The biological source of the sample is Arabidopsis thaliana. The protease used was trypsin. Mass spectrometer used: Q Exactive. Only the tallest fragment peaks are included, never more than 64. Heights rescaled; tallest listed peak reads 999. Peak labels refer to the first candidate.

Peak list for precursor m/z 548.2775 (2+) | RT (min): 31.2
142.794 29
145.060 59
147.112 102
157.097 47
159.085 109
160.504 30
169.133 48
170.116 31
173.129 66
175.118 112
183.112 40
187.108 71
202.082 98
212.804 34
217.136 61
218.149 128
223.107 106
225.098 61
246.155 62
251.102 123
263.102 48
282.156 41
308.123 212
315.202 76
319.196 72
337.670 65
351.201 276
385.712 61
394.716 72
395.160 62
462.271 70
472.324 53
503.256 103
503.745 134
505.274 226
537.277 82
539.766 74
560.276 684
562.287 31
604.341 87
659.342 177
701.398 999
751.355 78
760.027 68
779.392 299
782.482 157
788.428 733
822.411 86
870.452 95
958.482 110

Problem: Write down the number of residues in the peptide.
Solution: 10 residues long.

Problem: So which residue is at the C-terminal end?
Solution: The residue is lysine (K).

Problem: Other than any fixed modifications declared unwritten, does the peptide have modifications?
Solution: No, nothing to report.

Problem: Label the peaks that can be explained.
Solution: 147.112 -> y1 +K | 218.149 -> y2 +A | 319.196 -> y3 +T | 505.274 -> y4 +W | 604.341 -> y5 +V | 701.398 -> y6 +P | 351.201 -> y6^2 | 788.428 -> y7 +S | 394.716 -> y7^2 | 145.060 -> b2 +SG | 308.123 -> b3 +Y | 385.712 -> y7-H2O^2 | 539.766 -> precursor-NH3^2 | 223.107 -> int. YS-CO | 251.102 -> int. YS

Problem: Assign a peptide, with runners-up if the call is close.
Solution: SGYSPVWTAK
How sure: confident, 99%

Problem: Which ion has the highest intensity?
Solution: The peak at m/z 701.398 belongs to y6, i.e. the last 6 residues (PVWTAK), charge 1+.

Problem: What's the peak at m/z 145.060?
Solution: The signal at m/z 145.060 is annotated b2: the first 2 residues (SG), charge 1+.

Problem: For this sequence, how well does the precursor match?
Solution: By calculation the m/z is 548.2771, which means an error of +0.7 ppm.

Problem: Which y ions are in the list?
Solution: y1, y2, y3, y4, y5, y6 and y7.